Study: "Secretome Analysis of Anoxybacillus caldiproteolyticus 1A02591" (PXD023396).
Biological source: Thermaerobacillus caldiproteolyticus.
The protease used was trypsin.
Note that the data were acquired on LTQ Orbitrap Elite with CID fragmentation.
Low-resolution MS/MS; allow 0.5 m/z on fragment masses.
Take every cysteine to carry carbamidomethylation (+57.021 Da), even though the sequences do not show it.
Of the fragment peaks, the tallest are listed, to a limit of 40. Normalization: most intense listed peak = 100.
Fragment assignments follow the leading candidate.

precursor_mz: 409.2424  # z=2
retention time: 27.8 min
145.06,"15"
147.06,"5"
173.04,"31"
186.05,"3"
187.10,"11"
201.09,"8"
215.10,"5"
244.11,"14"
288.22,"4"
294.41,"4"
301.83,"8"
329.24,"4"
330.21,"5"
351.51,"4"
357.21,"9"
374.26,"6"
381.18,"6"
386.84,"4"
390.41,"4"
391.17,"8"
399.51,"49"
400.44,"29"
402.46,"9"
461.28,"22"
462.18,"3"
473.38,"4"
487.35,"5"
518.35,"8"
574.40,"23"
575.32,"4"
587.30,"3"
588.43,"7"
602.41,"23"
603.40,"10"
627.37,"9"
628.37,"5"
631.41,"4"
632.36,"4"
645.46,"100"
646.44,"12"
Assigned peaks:
mz,ion
147.06,y1
374.26,y3
461.28,y4
574.40,y5
645.46,y6
173.04,b2
244.11,b3
357.21,b4
627.37,y6-H2O
145.06,a2
329.24,a4
462.18,y4 13C
575.32,y5 13C
646.44,y6 13C
Peptide call: TAALSQVK
Certainty: very strong, 99%
Competing matches: none
Molecular formula: C35H64N10O12 | Calculated mass: 816.4705 Da | Precursor error: -0.3 ppm | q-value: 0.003 | From protein: DhaL domain-containing protein (HNR31_000802, A0A7V9Z4Q5) | Location: 448-455 | Organism: Thermaerobacillus caldiproteolyticus | Cleavage: one end was not made by the enzyme | Order not shown by the fragments: T1-A2, Q6-V7